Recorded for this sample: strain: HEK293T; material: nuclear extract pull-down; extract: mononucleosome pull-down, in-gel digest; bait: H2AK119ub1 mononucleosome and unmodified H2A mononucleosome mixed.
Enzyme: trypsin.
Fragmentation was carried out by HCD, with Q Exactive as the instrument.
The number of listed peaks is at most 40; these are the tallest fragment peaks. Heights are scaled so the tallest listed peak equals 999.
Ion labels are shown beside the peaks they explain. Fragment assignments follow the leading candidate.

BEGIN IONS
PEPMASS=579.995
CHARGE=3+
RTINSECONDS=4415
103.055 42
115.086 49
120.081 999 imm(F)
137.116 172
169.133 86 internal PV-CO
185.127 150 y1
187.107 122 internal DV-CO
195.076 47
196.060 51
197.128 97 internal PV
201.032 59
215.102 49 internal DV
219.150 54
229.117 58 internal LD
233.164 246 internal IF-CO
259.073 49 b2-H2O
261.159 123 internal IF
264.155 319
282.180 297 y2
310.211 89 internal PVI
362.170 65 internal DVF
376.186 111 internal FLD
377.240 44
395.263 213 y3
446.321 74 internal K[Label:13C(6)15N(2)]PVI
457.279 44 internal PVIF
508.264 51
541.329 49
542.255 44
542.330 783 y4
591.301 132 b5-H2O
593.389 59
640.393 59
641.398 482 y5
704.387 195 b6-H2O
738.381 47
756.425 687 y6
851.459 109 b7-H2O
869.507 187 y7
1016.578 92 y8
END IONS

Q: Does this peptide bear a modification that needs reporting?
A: Yes. What should be reported: oxidation on M2, a heavy SILAC label on K3 and a heavy SILAC label on R14.

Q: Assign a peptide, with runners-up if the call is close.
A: EM[Oxidation]K[Label:13C(6)15N(2)]PVIFLDVFLPR[Label:13C(6)15N(4)] (99%)

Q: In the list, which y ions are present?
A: y1, y2, y3, y4, y5, y6, y7 and y8.